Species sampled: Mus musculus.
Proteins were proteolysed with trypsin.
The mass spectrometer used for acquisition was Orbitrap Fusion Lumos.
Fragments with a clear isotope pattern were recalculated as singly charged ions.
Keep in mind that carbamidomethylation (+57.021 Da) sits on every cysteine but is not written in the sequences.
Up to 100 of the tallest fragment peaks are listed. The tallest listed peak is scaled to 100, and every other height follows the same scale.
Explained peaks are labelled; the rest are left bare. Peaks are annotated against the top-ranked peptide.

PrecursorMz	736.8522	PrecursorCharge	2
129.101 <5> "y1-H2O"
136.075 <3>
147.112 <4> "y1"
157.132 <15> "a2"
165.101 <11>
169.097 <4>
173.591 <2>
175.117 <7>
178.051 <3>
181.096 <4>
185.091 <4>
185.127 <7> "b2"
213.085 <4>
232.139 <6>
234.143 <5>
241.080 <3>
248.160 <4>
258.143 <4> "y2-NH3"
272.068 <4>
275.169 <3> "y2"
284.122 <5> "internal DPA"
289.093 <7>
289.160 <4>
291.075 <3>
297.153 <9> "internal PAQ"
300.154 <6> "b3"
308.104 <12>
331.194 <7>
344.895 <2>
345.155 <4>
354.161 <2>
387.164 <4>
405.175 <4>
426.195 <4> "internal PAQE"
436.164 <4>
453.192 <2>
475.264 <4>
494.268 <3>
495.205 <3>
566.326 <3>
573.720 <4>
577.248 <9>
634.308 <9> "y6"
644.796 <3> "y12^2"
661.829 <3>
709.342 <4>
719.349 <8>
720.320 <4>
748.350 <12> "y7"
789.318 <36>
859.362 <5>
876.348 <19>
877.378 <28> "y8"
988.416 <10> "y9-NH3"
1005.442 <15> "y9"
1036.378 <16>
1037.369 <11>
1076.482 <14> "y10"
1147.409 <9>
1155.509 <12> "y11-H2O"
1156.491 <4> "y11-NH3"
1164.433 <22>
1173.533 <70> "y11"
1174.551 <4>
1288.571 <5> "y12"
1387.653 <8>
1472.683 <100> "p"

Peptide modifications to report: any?
No modifications to list.

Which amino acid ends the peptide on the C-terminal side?
K (lysine).

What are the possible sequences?
* ALDPAQENGSSQQK: very strong

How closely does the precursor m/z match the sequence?
From the calculated m/z, 736.8524, an error of -0.3 ppm follows.

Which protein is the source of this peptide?
Endoribonuclease Dicer (Dicer1, Q8R418), residues 1598 to 1611.

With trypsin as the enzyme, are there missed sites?
No.